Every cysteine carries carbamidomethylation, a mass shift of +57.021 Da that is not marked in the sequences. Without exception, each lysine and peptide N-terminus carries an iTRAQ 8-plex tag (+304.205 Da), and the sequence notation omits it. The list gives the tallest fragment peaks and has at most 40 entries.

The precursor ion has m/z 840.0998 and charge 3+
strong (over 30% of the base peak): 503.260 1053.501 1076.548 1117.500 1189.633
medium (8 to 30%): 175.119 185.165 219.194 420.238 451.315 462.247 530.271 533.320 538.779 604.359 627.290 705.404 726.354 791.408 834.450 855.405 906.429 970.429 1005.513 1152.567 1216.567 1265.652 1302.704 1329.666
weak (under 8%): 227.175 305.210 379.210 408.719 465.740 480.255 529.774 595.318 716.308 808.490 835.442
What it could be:
1) DLATENGALLVFDEVM(+15.99)TGFR [0.99]
Formula: C104[13C]7H176N27[15N]O36S | Monoisotopic mass: 2517.2728 Da | Mass error: +1.9 ppm | Matched intensity: 70% | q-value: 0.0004 | Protein match: glutamate-1-semialdehyde 2,1-aminomutase (PTTT1_LOCUS9835, A0A8J9S1V9) | Position in protein: 212-231 | Taxon: Phaeodactylum tricornutum | Stretches of unproven order: N6-G7, G18-F19
Fragment ions: 175.119 [y1], 227.175 [internal LL], 305.210 [whole tag], 379.210 [y3], 420.238 [b1], 462.247 [y4-H2O], 480.255 [y4], 533.320 [b2], 604.359 [b3], 627.290 [y5], 705.404 [b4], 726.354 [y6], 791.408 [y7-CH4SO], 834.450 [b5], 855.405 [y7], 906.429 [y8-CH4SO], 970.429 [y8], 1005.513 [b7], 1053.501 [y9-CH4SO], 1076.548 [b8], 1117.500 [y9], 1152.567 [y10-CH4SO], 1189.633 [b9], 1216.567 [y10], 1265.652 [y11-CH4SO], 1302.704 [b10], 1329.666 [y11]

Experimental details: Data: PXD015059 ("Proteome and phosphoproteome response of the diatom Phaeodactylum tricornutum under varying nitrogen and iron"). The sample was obtained from Phaeodactylum tricornutum. The protease used was trypsin. Recorded on LTQ Orbitrap Velos.